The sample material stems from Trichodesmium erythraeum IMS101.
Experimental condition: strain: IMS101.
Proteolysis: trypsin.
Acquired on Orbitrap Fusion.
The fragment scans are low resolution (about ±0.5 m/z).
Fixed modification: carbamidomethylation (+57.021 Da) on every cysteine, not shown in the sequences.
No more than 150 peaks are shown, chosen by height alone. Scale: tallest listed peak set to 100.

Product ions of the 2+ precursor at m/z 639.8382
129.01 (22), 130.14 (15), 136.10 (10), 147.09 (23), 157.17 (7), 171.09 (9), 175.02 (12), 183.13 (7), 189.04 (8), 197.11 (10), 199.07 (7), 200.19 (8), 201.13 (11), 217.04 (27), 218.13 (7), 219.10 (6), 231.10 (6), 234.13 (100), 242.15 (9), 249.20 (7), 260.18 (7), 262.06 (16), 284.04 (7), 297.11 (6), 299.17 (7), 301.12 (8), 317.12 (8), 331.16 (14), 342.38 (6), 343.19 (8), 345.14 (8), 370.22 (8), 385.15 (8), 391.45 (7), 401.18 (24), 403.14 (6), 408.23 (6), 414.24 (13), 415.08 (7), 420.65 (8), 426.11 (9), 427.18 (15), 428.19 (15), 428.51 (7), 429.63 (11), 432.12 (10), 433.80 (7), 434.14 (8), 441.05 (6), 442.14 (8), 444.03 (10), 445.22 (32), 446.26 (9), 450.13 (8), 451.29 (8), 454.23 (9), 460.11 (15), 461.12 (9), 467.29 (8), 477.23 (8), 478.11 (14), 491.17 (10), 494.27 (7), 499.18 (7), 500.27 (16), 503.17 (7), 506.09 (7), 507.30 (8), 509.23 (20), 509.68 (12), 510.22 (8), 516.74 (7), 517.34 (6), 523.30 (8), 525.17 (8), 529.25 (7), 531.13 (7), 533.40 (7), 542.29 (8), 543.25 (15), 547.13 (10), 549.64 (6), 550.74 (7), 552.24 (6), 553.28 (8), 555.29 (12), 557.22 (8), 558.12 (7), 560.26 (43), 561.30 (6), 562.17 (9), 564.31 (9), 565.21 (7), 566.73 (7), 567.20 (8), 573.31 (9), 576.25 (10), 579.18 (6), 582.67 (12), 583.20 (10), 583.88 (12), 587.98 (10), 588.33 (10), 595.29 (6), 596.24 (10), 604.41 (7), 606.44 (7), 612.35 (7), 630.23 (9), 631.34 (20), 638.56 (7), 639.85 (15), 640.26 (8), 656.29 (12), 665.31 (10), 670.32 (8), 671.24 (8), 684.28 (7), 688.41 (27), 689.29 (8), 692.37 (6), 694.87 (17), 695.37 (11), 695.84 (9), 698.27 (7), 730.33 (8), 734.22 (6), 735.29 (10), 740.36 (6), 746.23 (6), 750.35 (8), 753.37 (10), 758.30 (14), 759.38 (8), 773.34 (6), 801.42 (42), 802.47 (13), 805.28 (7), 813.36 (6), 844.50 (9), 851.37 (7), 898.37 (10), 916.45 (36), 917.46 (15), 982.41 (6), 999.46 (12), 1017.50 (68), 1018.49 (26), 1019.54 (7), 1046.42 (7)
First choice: NFTDLKDQGLK (0.99)
Modifications: none
Molecular formula: C56H91N15O19
Error: +0.2 ppm
Share of listed intensity explained: 40%
Backbone bonds with an ion: 9 of 10
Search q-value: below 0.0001
Taxon: Trichodesmium erythraeum
Order taken from the database: N1-F2
Peak labels:
- y1-H2O, 129.01
- y1, 147.09
- a2, 234.13
- y2-H2O, 242.15
- y2, 260.18
- b2, 262.06
- y3-H2O, 299.17
- y3, 317.12
- b3-H2O, 345.14
- y7(2+), 401.18
- y4-H2O, 427.18
- y4-NH3, 428.19
- y4, 445.22
- y4 13C, 446.26
- a4, 450.13
- b4-H2O, 460.11
- b4, 478.11
- y9(2+), 509.23
- y5-H2O, 542.29
- y5-NH3, 543.25
- y5, 560.26
- y5 13C, 561.30
- y6-H2O, 670.32
- y6, 688.41
- y6 13C, 689.29
- y7, 801.42
- y7 13C, 802.47
- y8, 916.45
- y8 13C, 917.46
- y9-H2O, 999.46
- y9, 1017.50
- y9 13C, 1018.49